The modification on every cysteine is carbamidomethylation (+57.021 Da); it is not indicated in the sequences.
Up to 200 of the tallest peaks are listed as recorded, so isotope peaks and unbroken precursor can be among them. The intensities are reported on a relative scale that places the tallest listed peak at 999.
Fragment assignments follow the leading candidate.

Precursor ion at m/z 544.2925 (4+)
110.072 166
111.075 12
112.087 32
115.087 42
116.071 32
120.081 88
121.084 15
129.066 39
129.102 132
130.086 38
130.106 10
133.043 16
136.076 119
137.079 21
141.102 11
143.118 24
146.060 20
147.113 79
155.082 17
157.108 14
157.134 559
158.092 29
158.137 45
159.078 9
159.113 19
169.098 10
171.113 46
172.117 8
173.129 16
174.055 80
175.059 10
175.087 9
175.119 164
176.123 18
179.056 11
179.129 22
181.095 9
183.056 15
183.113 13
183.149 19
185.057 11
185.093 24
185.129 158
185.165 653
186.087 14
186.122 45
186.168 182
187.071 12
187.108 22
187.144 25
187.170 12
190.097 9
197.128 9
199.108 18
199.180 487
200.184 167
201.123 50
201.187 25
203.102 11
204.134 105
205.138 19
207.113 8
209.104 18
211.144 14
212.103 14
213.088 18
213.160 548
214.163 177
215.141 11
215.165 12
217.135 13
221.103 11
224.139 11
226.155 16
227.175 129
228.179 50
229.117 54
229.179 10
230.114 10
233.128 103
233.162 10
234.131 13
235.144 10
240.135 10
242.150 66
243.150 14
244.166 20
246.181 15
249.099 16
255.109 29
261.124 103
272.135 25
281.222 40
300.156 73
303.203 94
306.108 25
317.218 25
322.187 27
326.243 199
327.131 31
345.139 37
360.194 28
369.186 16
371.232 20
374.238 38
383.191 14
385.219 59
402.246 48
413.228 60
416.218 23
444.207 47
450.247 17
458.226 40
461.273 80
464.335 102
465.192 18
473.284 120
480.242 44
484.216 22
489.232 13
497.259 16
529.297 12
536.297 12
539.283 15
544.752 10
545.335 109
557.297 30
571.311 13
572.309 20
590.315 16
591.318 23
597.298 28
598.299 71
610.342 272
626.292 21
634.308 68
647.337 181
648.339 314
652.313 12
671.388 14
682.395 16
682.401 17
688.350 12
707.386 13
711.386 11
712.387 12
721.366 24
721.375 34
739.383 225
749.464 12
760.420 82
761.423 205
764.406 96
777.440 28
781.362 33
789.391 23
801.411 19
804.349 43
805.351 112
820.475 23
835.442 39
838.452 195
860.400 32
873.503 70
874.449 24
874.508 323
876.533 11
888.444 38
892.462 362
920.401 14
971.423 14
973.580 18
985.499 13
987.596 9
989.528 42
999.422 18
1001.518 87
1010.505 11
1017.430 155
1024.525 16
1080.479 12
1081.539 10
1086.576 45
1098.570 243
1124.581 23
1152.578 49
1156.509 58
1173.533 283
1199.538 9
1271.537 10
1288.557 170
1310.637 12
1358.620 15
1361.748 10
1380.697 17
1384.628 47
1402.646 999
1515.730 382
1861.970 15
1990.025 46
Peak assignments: 175.12 [y1], 402.25 [y3], 473.28 [y4], 610.34 [y5], 739.38 [y6], 838.45 [y7], 1001.52 [y8], 1098.57 [y9], 1861.97 [y17], 1990.03 [y19], 185.13 [b2], 242.15 [b3], 157.11 [y1-H2O], 158.09 [y1-NH3], 272.14 [y2-NH3], 385.22 [y3-NH3], 721.38 [y6-H2O], 1081.54 [y9-NH3], 598.30 [y10-H2O++], 224.14 [b3-H2O], 157.13 [a2], 186.09 [internal GAG], 322.19 [internal HAL], 360.19 [internal PYV], 383.19 [internal PGLD], 480.24 [internal PPGLD], 489.23 [internal LDPY], 626.29 [internal PYVEH], 110.07 [imm H], 112.09 [imm R-NH3], 136.08 [imm Y], 111.08 [imm H M+1], 137.08 [imm Y M+1], 158.14 [a2 M+1], 176.12 [y1 M+1], 243.15 [b3 M+1]
Best hit: ALGAGARPPGLDPYVEHALNR (firm, 99%)
Modifications: none; Calculated monoisotopic mass: 2173.1392 Da; Mass error: +0.8 ppm; Matched intensity: 23%; Cleavages seen: 11 of 20; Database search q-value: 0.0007; Order not shown by the fragments: A1-L2, G5-D12, L19-N20

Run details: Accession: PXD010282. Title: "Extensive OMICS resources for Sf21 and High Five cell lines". The study's record names Spodoptera frugiperda and Trichoplusia ni. Experimental condition: strain: Sf21; material: cells; extract: tryptic peptides, high pH reversed-phase prefractionated; method: MaxQuant Andromeda peak list, HCD FTMS. Proteins were subjected to digestion with trypsin. Where isotope peaks gave a fragment's charge, it was converted to its singly charged m/z.